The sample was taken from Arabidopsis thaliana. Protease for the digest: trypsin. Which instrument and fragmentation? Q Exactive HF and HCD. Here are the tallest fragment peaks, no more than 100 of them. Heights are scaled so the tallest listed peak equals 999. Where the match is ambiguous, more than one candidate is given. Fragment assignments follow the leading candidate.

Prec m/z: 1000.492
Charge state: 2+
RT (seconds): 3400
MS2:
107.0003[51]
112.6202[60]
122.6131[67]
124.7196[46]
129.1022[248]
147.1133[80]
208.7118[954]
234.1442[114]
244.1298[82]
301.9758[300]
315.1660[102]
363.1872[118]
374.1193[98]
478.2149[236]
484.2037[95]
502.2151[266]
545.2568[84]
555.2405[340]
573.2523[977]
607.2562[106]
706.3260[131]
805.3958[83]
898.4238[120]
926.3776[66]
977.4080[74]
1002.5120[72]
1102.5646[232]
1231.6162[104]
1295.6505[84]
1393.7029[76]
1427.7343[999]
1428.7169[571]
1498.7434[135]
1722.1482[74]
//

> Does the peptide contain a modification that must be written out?
No reportable modification.

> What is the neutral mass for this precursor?
Computed: 1998.969 Da. Method: (m/z − 1.00728) × 2.

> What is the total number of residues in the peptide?
Length: 18 residues.

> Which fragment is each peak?
y_1-H2O 129.10; y_1 147.11; y_2 234.14; b_2 244.13; y_3 363.19; internal DEE 374.12; y_4 478.21; b_4-H2O 484.20; b_4 502.22; a_5 545.26; b_5-H2O 555.24; b_5 573.25; y_5 607.26; y_6 706.33; y_7 805.40; b_8 898.42; y_10 1102.56; y_11 1231.62; y_13 1427.73

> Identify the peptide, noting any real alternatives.
#1 KDEEAPVETPVVVEDESK, 99%

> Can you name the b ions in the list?
b2, b4, b5 and b8.

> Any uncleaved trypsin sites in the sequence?
n = 1; after K1.

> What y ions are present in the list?
y1, y2, y3, y4, y5, y6, y7, y10, y11 and y13.